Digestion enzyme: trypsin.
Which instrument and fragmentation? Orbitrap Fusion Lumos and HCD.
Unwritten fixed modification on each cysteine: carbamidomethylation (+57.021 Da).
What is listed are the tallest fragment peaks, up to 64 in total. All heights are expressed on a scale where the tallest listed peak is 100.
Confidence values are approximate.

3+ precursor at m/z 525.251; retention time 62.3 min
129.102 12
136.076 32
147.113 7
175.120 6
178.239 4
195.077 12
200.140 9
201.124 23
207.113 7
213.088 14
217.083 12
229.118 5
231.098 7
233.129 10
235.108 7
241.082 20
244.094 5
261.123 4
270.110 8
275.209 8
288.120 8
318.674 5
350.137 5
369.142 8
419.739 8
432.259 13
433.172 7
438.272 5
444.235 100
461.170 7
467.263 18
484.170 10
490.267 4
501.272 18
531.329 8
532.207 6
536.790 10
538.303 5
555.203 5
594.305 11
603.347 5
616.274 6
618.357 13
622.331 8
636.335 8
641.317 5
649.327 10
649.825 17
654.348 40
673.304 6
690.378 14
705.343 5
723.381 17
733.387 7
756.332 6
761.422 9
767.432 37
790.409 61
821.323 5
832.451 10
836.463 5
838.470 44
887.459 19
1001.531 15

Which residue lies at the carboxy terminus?
K = lysine.

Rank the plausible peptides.
EEQDAYAIESYKK 0.99

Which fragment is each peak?
129.10 = y1-H2O, 136.08 = immonium Y, 147.11 = y1, 231.10 = a2, 241.08 = b2-H2O, 275.21 = y2, 318.67 = y5-H2O^2, 350.14 = int DAY, 369.14 = b3-H2O, 419.74 = y7^2, 438.27 = y3, 484.17 = b4-H2O, 501.27 = y8^2, 536.79 = y9^2, 555.20 = b5-H2O, 594.31 = y10^2, 636.34 = y5-H2O, 649.33 = y11-H2O^2, 649.83 = y11-NH3^2, 654.35 = y5, 767.43 = y6, 838.47 = y7, 1001.53 = y8

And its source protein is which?
Acetyl-CoA C-acetyltransferase (CELE_T02G5.7, Q22101), residues 173 to 185.

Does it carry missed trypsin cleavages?
1: after K12.

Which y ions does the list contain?
y1, y2, y3, y5, y6, y7, y8, y9 and y10.